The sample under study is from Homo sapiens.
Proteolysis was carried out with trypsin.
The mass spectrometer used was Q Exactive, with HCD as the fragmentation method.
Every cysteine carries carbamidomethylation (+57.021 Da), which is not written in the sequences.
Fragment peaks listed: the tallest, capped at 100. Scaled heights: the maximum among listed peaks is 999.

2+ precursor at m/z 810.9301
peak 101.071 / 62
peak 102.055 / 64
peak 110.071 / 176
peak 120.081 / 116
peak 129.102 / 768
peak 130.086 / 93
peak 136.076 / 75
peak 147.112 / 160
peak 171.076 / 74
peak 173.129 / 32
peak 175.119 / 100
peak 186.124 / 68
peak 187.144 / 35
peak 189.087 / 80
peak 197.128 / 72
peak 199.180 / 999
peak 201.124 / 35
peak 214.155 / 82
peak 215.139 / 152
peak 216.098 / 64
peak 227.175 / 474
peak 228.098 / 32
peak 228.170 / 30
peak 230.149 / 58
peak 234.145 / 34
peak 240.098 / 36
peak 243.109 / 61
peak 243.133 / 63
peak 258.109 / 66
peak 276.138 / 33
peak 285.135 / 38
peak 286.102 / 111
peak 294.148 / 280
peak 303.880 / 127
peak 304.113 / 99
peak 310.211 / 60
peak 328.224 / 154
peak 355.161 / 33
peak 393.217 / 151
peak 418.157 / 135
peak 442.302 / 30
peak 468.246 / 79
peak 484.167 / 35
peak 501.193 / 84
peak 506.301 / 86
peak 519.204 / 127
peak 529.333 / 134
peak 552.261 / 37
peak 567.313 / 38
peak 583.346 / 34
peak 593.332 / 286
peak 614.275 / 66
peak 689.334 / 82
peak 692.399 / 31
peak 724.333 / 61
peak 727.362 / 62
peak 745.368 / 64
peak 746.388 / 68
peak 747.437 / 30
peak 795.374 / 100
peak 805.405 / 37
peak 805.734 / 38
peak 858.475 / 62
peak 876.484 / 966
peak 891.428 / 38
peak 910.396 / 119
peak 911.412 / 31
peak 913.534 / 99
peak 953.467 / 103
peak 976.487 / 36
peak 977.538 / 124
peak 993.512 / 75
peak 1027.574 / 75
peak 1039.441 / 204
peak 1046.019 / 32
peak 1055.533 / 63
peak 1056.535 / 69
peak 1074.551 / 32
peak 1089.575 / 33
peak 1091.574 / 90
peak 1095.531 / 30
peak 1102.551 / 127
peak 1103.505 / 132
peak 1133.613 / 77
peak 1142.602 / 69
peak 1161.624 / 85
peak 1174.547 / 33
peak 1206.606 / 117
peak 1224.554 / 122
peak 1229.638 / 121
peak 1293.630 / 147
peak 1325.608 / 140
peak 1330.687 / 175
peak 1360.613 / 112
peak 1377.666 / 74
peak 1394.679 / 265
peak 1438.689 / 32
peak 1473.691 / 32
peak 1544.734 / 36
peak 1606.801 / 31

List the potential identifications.
LITSDNTPSVSLVM(+15.99)K
ID confidence: 99%

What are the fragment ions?
129.102,y1-H2O
130.086,y1-NH3
147.112,y1
171.076,internal TS-H2O
173.129,internal SL-CO
187.144,internal IT-CO
189.087,internal TS
197.128,internal IT-H2O
199.180,a2
201.124,internal SL
215.139,internal IT
216.098,internal NT
227.175,b2
230.149,y2-CH4SO
276.138,y2-H2O
286.102,internal TSD-H2O
294.148,y2
304.113,internal TSD
310.211,b3-H2O
328.224,b3
393.217,y3
418.157,internal TSDN
442.302,y4-CH4SO
506.301,y4
529.333,y5-CH4SO
583.346,internal PSVSLV
593.332,y5
689.334,y13-NH3^2+
692.399,y6
727.362,b7-H2O
745.368,b7
858.475,y8-H2O
876.484,y8
913.534,y9-CH4SO
977.538,y9
1027.574,y10-CH4SO
1074.551,y10-NH3
1091.574,y10
1142.602,y11-CH4SO
1206.606,y11
1229.638,y12-CH4SO
1293.630,y12
1330.687,y13-CH4SO
1377.666,y13-NH3
1394.679,y13

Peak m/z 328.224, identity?
m/z 328.224 is due to b3, that is, the first 3 residues (LIT), charge 1+.

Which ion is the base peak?
It is a2 at m/z 199.180: the first 2 residues (LI), charge 1+, minus CO.